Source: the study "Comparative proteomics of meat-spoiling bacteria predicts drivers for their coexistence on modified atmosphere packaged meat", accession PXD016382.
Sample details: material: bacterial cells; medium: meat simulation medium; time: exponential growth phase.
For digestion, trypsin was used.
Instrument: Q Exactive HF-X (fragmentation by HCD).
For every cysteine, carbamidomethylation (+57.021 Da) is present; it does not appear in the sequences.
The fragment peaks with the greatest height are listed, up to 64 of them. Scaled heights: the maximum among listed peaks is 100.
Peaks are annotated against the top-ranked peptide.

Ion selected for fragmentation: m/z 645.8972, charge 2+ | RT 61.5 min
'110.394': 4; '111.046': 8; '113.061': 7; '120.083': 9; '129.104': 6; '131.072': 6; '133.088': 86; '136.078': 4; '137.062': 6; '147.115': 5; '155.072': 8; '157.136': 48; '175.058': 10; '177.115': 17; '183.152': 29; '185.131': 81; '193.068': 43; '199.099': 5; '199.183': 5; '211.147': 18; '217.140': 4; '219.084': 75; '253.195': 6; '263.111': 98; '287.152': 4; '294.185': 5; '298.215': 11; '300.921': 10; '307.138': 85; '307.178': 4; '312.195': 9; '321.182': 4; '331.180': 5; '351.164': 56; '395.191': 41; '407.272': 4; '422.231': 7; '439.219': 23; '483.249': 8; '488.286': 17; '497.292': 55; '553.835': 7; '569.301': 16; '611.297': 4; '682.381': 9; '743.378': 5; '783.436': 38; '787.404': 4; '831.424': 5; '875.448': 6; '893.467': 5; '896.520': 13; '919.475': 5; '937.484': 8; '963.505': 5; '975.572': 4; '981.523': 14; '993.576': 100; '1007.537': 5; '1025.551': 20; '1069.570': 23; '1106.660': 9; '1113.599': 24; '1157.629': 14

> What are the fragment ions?
120.083 (F immonium) | 129.104 (y1-H2O) | 147.115 (y1) | 157.136 (a2) | 185.131 (b2) | 294.185 (internal PLT-H2O) | 298.215 (b3) | 312.195 (internal PLT) | 321.182 (y3) | 422.231 (y4) | 488.286 (y9-H2O++) | 497.292 (y9++) | 553.835 (y10++) | 569.301 (y5) | 682.381 (y6) | 783.436 (y7) | 896.520 (y8) | 975.572 (y9-H2O) | 993.576 (y9) | 1106.660 (y10)

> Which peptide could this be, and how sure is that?
  AIIPLTIFTSSK (99%)

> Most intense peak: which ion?
Peak m/z 993.576 -> y9: the last 9 residues (PLTIFTSSK), charge 1+.

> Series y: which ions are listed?
y1, y3, y4, y5, y6, y7, y8, y9 and y10.

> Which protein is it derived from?
Divalent metal cation transporter MntH (mntH, A0A1D2KA37, Brochothrix thermosphacta), residues 405 to 416.

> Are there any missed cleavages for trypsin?
Zero missed sites.